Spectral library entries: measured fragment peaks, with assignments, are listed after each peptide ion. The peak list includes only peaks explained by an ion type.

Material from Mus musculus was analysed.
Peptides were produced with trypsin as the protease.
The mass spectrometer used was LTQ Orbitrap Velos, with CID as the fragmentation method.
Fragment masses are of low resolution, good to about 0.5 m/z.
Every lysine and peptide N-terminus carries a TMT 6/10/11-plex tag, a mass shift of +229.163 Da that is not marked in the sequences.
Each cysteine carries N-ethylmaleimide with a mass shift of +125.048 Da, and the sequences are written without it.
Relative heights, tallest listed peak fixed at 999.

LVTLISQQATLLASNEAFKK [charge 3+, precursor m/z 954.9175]
343.3,383 = b1; 442.3,347 = b2; 543.4,350 = b3;
592.5,762 = b9^2; 633.9,270 = b10-H2O^2; 643.3,266 = b10^2;
656.4,503 = b4; 676.8,283 = y8^2; 690.5,406 = b11-H2O^2;
733.5,433 = y2; 769.6,953 = b5; 770.5,571 = b5 iso1;
880.6,328 = y3; 933.6,429 = y4-H2O; 940.2,748 = y13^2;
984.6,277 = b7; 1004.2,343 = y14^2; 1047.8,886 = y15^2;
1104.3,801 = y16^2; 1160.9,456 = y17^2; 1194.7,319 = y6;
1211.1,290 = y18^2; 1244.6,549 = b19^2; 1261.0,717 = y19^2;
1281.6,428 = y7; 1352.9,999 = y8; 1379.8,332 = b11-H2O;
1380.7,281 = b11-H2O iso1; 1466.0,255 = y9
Confidence in the match: very strong

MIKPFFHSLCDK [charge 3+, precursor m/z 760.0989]
361.1,96 = b1; 376.3,431 = y1; 377.3,116 = y1 iso1;
416.4,159 = b3^2; 528.9,132 = y6^2; 538.6,221 = b5^2;
612.1,636 = b6^2; 680.7,995 = b7^2; 719.3,419 = y3;
720.3,162 = y3 iso1; 724.2,530 = b8^2 or y9^2; 754.3,347 = prec-H2O^3;
771.6,172 = b9-H2O^2; 780.7,179 = b9^2; 831.6,178 = b3;
832.4,271 = y4; 903.1,185 = y10^2; 919.5,511 = y5;
920.4,303 = y5 iso1; 952.2,999 = b11^2; 960.0,251 = y11^2;
1056.5,212 = y6; 1222.7,81 = b6; 1447.7,90 = y9
Confidence in the match: very strong